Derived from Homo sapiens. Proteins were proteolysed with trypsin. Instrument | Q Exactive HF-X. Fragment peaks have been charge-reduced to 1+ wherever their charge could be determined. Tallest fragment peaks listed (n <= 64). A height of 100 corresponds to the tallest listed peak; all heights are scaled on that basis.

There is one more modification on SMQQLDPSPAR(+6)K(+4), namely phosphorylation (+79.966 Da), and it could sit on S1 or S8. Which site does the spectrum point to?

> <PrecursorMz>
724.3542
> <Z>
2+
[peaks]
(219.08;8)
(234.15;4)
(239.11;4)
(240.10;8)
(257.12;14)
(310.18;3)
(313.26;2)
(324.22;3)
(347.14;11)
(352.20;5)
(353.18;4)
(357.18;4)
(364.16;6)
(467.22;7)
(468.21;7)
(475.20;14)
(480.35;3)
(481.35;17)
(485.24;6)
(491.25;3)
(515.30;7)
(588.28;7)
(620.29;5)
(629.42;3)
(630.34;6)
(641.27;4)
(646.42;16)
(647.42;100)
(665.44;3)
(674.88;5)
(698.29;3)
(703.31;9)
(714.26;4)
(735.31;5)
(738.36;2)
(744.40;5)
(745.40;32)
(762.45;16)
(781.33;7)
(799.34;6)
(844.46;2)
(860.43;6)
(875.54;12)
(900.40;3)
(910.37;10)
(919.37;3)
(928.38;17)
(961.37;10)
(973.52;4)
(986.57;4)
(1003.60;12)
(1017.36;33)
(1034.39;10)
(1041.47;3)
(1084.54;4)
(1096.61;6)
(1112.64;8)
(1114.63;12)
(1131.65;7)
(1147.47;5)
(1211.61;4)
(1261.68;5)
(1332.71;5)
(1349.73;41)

The peptide is SMQQLDPS(ph)PAR(+6)K(+4), with the modification on S8. It is S8, and not S1, that fits b3 at 347.14, b4 at 475.20 and y6 at 745.40.

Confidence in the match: firm
Peak labels:
219.08  b2
257.12  QQ internal
313.26  y2
324.22  y6-H3PO4²⁺
347.14  b3
357.18  QLD internal
475.20  b4
481.35  y4
485.24  QQLD internal
588.28  b5
630.34  y5-H2O
647.42  y6-H3PO4
703.31  b6
745.40  y6
762.45  y7-H3PO4
860.43  y7
875.54  y8-H3PO4
973.52  y8
1003.60  y9-H3PO4
1084.54  y9-NH3
1131.65  y10-H3PO4
1211.61  y10-H2O